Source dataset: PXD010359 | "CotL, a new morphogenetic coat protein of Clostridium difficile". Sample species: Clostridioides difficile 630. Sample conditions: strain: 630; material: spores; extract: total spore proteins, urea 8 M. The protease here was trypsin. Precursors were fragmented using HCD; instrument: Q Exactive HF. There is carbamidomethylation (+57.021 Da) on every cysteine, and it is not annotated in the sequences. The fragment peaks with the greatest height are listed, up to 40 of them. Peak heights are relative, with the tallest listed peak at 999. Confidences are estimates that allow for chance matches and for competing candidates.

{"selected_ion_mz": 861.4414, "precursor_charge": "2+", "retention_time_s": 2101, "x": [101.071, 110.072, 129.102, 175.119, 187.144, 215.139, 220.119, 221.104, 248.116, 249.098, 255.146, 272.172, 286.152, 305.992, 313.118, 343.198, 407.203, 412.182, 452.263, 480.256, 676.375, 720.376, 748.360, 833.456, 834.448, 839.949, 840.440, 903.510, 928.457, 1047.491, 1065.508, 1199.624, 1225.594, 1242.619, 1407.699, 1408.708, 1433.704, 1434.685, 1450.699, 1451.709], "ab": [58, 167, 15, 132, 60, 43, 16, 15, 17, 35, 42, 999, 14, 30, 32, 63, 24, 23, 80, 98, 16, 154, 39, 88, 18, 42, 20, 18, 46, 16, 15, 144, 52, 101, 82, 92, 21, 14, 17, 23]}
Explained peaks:
ion	m/z
immonium Q	101.07
immonium H	110.07
y1	175.12
a2	187.14
b2	215.14
y2-NH3	255.15
y2	272.17
b3	343.20
b8²⁺	452.26
b4	480.26
b6	676.38
b8	903.51
y10-NH3	1225.59
y10	1242.62
b12-NH3	1433.70
b12	1450.70
b12 M+1	1451.71
Sequence: TIQHPVNIK(carb)TCDPR, probability 85% or another sequence or form, probability 15%
Elemental formula: C72H120N24O23S
Monoisotopic mass: 1720.8679 Da
Intensity explained: 67%
Cleavages seen: 7 of 13
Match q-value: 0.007
Protein: Spore coat protein, manganese catalase (cotD, Q181Y5)